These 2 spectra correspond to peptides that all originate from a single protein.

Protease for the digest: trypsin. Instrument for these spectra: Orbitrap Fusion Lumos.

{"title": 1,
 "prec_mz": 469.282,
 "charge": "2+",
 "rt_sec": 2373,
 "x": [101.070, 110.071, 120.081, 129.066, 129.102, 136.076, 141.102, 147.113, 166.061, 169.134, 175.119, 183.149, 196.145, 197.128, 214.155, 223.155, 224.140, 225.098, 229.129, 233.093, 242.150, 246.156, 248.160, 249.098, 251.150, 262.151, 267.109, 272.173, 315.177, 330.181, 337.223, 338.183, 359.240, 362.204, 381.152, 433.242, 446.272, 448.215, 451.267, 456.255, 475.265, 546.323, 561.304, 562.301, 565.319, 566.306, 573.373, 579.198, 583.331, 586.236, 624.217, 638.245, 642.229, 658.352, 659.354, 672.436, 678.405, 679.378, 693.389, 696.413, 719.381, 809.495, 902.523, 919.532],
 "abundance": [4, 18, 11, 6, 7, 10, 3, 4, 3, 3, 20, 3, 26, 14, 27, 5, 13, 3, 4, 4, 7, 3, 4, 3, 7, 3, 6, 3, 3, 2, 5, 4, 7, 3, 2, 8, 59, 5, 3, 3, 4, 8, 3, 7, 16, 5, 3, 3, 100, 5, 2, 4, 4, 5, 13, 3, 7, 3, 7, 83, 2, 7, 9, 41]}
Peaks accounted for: 175.12 y1 | 246.16 y2 | 359.24 y3 | 446.27 y4 | 583.33 y5 | 696.41 y6 | 809.50 y7 | 242.15 b2 | 229.13 y2-NH3 | 565.32 y5-H2O | 566.31 y5-NH3 | 678.41 y6-H2O | 224.14 b2-H2O | 337.22 b3-H2O | 475.27 b4-NH3 | 562.30 b5-NH3 | 101.07 a1 | 214.16 a2 | 223.16 internal LH-CO | 225.10 internal HS | 251.15 internal LH | 338.18 internal LHS | 451.27 internal ILHS | 110.07 H immonium
ID: QILHSIAR
Match confidence: almost certain
Also possible: none found
Further peaks fit a co-eluting peptide: EHNM(ox)NAFLANTK, charge 3, m/z 469.22; its peaks: 147.11 y1 | 248.16 y2 | 267.11 b2 | 362.20 y3 | 381.15 b3 | 433.24 y4 | 546.32 y5 | 642.23 b5 | 693.39 y6

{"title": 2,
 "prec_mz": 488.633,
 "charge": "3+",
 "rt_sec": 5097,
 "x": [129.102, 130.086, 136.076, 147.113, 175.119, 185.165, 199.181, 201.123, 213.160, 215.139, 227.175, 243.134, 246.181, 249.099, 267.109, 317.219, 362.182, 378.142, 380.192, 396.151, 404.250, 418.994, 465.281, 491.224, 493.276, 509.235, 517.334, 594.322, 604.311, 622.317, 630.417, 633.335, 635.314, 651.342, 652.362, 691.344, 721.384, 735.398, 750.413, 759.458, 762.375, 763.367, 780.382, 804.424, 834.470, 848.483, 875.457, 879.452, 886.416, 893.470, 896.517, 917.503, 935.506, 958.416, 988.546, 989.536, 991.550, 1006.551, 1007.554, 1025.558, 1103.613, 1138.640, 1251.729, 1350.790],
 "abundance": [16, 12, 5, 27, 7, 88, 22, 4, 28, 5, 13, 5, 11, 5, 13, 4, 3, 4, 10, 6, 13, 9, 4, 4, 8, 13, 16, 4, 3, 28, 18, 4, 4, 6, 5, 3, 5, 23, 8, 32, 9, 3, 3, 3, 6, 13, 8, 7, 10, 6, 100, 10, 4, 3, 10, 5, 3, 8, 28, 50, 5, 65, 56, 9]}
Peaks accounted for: 147.11 y1 | 246.18 y2 | 317.22 y3 | 404.25 y4 | 517.33 y5 | 630.42 y6 | 759.46 y7 | 896.52 y8 | 1025.56 y9 | 1138.64 y10 | 1251.73 y11 | 1350.79 y12 | 213.16 b2 | 834.47 b7 | 129.10 y1-H2O | 130.09 y1-NH3 | 1007.55 y9-H2O | 465.28 b8-H2O++ | 185.17 a2 | 199.18 internal IL-CO | 201.12 internal LS | 215.14 internal LE-CO | 227.18 internal IL | 243.13 internal LE | 249.10 internal EH-H2O | 267.11 internal EH | 362.18 internal LEH-H2O | 378.14 internal EHE-H2O | 380.19 internal LEH | 396.15 internal EHE | 493.28 internal ILEH | 509.24 internal LEHE
ID: LVILEHEILSAVK
Match confidence: almost certain
Also possible: none found

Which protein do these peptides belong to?
Peptidase M13 N-terminal domain-containing protein (g.13296, A0A1B6H1L4, Cuerna arida).

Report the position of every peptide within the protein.
LVILEHEILSAVK (254-266), QILHSIAR (411-418).

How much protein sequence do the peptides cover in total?
Coverage 3% (21/726 residues).